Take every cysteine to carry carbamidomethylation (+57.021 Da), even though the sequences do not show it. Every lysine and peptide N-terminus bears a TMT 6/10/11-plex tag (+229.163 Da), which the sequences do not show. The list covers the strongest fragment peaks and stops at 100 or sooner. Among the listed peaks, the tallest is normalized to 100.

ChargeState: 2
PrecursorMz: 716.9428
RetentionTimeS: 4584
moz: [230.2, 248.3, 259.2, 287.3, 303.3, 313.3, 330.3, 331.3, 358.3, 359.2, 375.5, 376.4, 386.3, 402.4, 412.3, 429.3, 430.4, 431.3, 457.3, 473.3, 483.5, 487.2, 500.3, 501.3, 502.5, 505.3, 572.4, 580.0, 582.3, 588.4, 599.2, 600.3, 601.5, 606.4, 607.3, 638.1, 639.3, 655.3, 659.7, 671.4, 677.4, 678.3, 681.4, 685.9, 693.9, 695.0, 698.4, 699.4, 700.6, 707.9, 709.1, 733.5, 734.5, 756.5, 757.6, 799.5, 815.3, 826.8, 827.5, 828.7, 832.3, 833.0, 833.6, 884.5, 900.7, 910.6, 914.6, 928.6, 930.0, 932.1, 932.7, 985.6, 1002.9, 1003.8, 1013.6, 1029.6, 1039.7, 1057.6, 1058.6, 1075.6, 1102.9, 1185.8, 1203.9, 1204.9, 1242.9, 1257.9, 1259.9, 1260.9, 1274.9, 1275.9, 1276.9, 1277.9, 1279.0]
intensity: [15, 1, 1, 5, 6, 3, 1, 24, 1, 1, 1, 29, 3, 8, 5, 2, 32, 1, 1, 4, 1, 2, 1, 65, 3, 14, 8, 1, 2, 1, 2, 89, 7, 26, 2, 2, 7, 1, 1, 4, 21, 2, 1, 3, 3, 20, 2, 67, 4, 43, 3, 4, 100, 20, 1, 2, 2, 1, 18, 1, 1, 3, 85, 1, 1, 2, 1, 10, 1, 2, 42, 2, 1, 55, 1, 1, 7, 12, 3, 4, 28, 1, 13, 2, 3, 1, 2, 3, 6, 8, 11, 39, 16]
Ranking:
1) TVAVVGATEK 99%
Molecular formula: C58[13C]8H115N13[15N]2O19; Precursor mass error: +0.5 ppm; Matched intensity: 79%; Backbone bonds with an ion: 9 of 9; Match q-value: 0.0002; Protein: Acetyl-CoA synthetase (PAPYR_6378, A0ABQ8UIG0); Location: 12-21; Protein's organism: Paratrimastix pyriformis; Precursor neutral mass: 1431.871 Da; Order not fixed by the main ion series: none
Fragment matches:
303.3  a1+
331.3  b1+
376.4  y1+
402.4  a2+
412.3  b2-H2O+
430.4  b2+
431.3  b2+ isotope
473.3  a3+
501.3  b3+
505.3  y2+
572.4  a4+
600.3  b4+
601.5  b4+ isotope
606.4  y3+
607.3  y3+ isotope
671.4  a5+
677.4  y4+
678.3  y4+ isotope
699.4  b5+
700.6  b5+ isotope
707.9  parent-H2O++
734.5  y5+
756.5  b6+
757.6  b6+ isotope
827.5  b7+
828.7  b7+ isotope
833.6  y6+
928.6  b8+
932.7  y7+
1003.8  y8+
1039.7  b9-H2O+
1057.6  b9+
1058.6  b9+ isotope
1102.9  y9+

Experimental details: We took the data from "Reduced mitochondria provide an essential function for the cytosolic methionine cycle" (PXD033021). The sample derives from Paratrimastix pyriformis. Recorded for this sample: material: cells; tmt channels: differential centrifugation subcellular fractions (LOPIT). Protease for the digest: trypsin. Fragmentation was carried out by CID, with Orbitrap Fusion as the instrument. The fragment scans are low resolution (about ±0.5 m/z).